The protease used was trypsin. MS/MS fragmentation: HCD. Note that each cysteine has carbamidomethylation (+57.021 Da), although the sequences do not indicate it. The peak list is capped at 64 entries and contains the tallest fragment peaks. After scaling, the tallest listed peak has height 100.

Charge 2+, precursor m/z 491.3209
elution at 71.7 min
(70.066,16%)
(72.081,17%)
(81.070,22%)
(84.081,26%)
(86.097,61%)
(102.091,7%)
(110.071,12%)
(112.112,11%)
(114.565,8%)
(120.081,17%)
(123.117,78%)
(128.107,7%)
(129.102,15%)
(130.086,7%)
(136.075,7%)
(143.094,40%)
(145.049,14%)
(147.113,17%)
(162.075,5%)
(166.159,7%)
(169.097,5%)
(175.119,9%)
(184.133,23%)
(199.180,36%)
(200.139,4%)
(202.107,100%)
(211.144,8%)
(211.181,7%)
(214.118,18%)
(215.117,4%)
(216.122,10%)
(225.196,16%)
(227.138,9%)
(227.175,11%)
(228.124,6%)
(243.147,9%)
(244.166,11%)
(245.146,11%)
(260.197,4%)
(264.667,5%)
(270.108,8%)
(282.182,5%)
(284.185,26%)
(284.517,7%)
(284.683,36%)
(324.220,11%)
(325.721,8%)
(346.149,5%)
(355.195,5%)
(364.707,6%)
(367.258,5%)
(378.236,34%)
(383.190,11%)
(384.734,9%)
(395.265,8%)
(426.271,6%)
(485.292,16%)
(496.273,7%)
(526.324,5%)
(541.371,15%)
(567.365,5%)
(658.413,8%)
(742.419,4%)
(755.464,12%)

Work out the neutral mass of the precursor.
From (m/z − 1.00728) × 2 we get 980.627 Da.

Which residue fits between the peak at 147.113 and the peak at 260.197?
Difference 113.084, in line with leucine or isoleucine (L/I) (residue mass 113.084).

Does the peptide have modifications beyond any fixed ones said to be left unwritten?
None.

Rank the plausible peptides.
LLPGDIILK (confident, 99%)

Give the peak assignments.
147.113	y1
260.197	y2
658.413	y6
755.464	y7
378.236	y7^2+
227.175	b2
496.273	b5
129.102	y1-18
130.086	y1-17
199.180	a2
270.108	PGD internal
383.190	LPGD internal
70.066	imm(P)
84.081	imm(K-17)
86.097	imm(L/I)

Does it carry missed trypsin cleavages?
It has none.